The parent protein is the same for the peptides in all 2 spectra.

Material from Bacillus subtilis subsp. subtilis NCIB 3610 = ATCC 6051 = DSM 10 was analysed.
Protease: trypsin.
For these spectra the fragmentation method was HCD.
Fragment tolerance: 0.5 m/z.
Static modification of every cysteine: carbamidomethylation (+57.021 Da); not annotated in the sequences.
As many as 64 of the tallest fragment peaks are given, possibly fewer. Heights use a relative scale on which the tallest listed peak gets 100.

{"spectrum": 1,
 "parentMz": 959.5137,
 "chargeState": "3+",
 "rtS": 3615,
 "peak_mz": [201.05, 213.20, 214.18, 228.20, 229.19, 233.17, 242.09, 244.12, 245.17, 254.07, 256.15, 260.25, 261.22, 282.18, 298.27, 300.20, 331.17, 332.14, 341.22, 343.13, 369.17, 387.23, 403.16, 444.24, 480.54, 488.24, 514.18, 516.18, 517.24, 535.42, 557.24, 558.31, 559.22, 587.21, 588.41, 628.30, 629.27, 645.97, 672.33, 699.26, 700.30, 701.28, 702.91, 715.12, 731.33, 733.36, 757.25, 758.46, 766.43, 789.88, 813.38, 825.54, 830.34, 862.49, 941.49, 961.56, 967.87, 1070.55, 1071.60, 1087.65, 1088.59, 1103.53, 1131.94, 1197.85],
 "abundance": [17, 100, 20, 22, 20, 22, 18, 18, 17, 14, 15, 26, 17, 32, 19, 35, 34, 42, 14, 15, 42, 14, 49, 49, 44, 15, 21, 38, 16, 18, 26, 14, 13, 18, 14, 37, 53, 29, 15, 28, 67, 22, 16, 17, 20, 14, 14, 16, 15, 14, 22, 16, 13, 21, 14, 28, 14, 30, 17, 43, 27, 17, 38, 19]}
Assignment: IVSSPMGGSFGGKDELNIQPYAALLALK
Chance of being right: 99%
Fragment assignments:
* 213.20 = b2
* 242.09 = y2-H2O
* 260.25 = y2
* 282.18 = b3-H2O
* 300.20 = b3
* 331.17 = y3
* 369.17 = b4-H2O
* 387.23 = b4
* 444.24 = y4
* 480.54 = y9^2+
* 557.24 = y5
* 628.30 = y6
* 672.33 = b7
* 699.26 = y7
* 862.49 = y8
* 941.49 = y9-H2O
* 1087.65 = y10
* 1088.59 = y10 iso1
* 1103.53 = y21^2+
* 1131.94 = y22^2+

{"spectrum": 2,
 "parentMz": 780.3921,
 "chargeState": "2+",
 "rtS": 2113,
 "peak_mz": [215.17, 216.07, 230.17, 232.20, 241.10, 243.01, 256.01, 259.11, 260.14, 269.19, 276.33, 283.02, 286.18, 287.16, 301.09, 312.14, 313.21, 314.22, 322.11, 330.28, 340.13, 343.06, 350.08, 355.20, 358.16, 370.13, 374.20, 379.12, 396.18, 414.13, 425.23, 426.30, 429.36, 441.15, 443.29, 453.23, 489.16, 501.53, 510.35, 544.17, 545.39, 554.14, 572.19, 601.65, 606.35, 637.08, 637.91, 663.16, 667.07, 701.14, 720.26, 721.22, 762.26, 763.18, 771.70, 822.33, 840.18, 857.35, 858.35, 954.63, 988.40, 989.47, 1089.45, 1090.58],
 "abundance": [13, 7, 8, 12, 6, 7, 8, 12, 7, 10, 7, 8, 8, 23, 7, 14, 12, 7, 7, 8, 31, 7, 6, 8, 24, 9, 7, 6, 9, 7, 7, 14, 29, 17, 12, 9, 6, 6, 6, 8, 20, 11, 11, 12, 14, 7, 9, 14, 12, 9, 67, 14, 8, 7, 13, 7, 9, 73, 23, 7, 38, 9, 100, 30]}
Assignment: GTGAAITMHGGGLGFGR
Chance of being right: 99%
Fragment assignments:
* 232.20 = y2
* 259.11 = a4
* 269.19 = b4-H2O
* 287.16 = b4
* 330.28 = a5
* 340.13 = b5-H2O
* 358.16 = b5
* 379.12 = y3
* 429.36 = y9^2+
* 443.29 = a6
* 453.23 = b6-H2O
* 544.17 = a7
* 545.39 = y11^2+
* 554.14 = b7-H2O
* 572.19 = b7
* 601.65 = y12^2+
* 606.35 = y6
* 663.16 = y7
* 720.26 = y8
* 721.22 = y8 iso1
* 822.33 = b9-H2O
* 857.35 = y9
* 858.35 = y9 iso1
* 988.40 = y10
* 989.47 = y10 iso1
* 1089.45 = y11
* 1090.58 = y11 iso1

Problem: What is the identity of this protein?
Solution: Probable xanthine dehydrogenase subunit D (pucD, O32144).

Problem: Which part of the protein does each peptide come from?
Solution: IVSSPMGGSFGGKDELNIQPYAALLALK (226-253), GTGAAITMHGGGLGFGR (426-442).

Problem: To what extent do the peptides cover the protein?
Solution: They cover 6% of the protein, 45 of its 745 residues.